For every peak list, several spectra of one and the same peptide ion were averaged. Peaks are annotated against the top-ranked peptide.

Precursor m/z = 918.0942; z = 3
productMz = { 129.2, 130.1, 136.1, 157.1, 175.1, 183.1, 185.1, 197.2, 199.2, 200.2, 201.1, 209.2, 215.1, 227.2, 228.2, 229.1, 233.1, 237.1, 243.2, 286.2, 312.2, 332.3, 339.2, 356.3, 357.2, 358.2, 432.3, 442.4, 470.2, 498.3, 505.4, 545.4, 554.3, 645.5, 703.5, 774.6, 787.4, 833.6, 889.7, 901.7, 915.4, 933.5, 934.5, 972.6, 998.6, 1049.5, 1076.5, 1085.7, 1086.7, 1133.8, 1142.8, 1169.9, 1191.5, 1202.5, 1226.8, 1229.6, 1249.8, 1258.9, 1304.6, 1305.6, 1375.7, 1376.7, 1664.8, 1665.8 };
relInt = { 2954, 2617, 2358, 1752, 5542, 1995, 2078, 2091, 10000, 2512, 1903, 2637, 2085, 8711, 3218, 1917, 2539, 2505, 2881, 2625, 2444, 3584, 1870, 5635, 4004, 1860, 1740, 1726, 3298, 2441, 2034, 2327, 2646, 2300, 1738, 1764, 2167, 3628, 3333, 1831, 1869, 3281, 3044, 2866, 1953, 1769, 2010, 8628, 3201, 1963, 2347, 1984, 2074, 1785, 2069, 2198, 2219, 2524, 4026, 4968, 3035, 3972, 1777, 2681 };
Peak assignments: 136.1 = Y immonium, 175.1 = y1, 199.2 = a2, 209.2 = b2-H2O, 227.2 = b2, 312.2 = y2, 356.3 = b3, 498.3 = y3, 645.5 = y4, 833.6 = y15++, 889.7 = y16++, 1049.5 = y7, 1076.5 = y19-H2O++, 1085.7 = y19++, 1133.8 = y20-H2O++, 1142.8 = y20++, 1191.5 = y9, 1305.6 = y11, 1376.7 = b12 or y12, 1665.8 = y15
Plausible peptides:
1. IIEINPYMLGTMAGGAADC(+57.02)Q(+0.98)FWHR | very high
Modifications: carbamidomethylation on C19 and deamidation on Q20
Chemical formula: C122H182N32O35S3
Share of listed intensity explained: 43%
Bond coverage: 13 of 23
Residues the ladder does not order: P6-M8, G10-A13, D18-Q20

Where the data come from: This sample is of Zea mays origin. Fragmentation was carried out by HCD. The fragment scans are low resolution (about ±0.5 m/z).